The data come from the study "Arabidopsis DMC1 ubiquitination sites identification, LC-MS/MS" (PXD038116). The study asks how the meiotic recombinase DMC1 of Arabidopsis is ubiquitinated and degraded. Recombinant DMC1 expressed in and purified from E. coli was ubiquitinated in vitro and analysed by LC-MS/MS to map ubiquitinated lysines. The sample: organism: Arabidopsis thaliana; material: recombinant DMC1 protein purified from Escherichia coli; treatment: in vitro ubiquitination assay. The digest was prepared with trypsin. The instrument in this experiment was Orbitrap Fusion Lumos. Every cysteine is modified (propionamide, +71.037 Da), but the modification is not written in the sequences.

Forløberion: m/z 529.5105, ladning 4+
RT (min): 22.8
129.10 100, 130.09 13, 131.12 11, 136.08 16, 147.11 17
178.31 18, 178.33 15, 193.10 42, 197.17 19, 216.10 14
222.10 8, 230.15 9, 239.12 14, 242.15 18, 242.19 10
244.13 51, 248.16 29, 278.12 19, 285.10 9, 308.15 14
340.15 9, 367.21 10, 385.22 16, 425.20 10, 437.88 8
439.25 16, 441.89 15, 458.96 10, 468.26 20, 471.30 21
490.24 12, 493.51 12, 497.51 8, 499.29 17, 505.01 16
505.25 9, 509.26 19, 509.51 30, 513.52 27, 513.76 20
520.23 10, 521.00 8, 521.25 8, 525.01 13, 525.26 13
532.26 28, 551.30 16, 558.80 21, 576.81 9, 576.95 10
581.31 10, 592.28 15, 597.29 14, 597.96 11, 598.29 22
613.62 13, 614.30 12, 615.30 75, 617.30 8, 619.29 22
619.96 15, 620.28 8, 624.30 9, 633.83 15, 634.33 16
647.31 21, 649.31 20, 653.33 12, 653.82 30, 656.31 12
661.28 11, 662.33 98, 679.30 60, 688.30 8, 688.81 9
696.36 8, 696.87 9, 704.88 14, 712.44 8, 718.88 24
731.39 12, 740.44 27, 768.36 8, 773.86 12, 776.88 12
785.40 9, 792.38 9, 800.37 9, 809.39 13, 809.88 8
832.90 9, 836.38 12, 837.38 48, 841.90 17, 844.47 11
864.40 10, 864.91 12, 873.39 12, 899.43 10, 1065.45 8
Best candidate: KLQEAGIHTCNGLM[Oxidation]M[Oxidation]HTK (confidence 0.99)
Theoretical neutral mass: 2114.0071 Da | Share of listed intensity explained: 51% | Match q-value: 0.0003
Assigned peaks:
- y1-H2O+, 129.10
- y1-NH3+, 130.09
- y1+, 147.11
- y2-H2O+, 230.15
- internal AGI, 242.15
- b2+, 242.19
- y2+, 248.16
- y5-CH4SO++, 308.15
- y5++, 340.15
- y3-H2O+, 367.21
- y3+, 385.22
- y7++, 425.20
- b8++, 439.25
- b12+++, 441.89
- y4-CH4SO+, 468.26
- a4+, 471.30
- b4+, 499.29
- parent-CH4SO++++, 513.52
- parent-CH4SO++++ M+1, 513.76
- parent-H2O++++, 525.01
- parent-NH3++++, 525.26
- y4+, 532.26
- b10++, 576.81
- y5-CH4SO+, 615.30
- b11++, 633.83
- b11++ M+1, 634.33
- b12-H2O++, 653.33
- b12-NH3++, 653.82
- y11-CH4SO++, 656.31
- y5-H2O+, 661.28
- b12++, 662.33
- y5+, 679.30
- y11++, 688.30
- y11++ M+1, 688.81
- a7+, 712.44
- b13++, 718.88
- b7+, 740.44
- y6+, 792.38
- y14-NH3++, 800.37
- y15-H2O++, 864.40
- y15++, 873.39